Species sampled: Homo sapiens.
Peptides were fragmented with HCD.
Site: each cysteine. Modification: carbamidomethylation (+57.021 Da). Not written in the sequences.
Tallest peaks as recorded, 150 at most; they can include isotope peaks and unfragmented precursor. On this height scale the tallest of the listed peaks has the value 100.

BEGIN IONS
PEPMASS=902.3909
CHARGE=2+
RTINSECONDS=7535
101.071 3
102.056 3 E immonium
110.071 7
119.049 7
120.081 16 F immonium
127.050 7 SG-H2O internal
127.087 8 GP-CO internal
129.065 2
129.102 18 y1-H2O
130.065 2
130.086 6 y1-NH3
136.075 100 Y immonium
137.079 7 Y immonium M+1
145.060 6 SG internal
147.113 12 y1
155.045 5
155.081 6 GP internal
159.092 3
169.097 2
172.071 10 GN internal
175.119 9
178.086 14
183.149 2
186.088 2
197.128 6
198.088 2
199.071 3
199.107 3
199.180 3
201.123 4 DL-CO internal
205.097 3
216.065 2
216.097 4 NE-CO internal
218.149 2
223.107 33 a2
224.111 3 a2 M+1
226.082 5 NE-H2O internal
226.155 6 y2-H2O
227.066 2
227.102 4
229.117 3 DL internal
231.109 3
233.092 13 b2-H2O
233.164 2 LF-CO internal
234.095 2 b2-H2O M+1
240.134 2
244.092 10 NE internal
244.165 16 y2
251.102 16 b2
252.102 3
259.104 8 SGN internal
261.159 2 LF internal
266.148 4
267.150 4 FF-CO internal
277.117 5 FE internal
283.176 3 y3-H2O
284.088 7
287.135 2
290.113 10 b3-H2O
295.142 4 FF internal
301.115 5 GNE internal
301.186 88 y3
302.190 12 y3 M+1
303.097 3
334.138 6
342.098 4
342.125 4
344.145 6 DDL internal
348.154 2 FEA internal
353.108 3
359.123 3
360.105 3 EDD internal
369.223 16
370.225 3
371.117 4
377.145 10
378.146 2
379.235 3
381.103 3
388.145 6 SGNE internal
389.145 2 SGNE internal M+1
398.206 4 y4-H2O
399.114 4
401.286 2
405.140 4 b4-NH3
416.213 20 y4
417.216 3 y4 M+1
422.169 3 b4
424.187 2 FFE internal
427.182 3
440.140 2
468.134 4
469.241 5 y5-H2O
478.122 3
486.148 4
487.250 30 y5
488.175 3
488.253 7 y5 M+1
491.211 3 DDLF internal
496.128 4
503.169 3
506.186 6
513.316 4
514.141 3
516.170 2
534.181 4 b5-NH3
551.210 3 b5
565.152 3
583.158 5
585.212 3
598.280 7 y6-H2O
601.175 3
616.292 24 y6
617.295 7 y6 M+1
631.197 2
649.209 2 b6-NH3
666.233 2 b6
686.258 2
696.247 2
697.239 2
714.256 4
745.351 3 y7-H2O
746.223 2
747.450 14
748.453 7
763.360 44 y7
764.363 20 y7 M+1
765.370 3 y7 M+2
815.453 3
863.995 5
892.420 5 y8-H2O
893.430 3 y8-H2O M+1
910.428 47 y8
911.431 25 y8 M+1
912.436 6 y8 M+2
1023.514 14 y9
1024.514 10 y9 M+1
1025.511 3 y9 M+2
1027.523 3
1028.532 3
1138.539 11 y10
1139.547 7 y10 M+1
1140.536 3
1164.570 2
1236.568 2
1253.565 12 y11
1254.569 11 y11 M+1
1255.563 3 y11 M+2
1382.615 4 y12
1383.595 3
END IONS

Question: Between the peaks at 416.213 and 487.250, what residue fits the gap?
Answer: The separation is 71.037, consistent with alanine (A) at residue mass 71.037.

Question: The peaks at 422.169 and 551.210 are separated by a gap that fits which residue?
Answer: Difference 129.041, in line with glutamate (E) (residue mass 129.043).

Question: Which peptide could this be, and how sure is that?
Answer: YSGNEDDLFFEADGPK
Chance of being right: 0.99

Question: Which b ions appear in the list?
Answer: b2, b4, b5 and b6.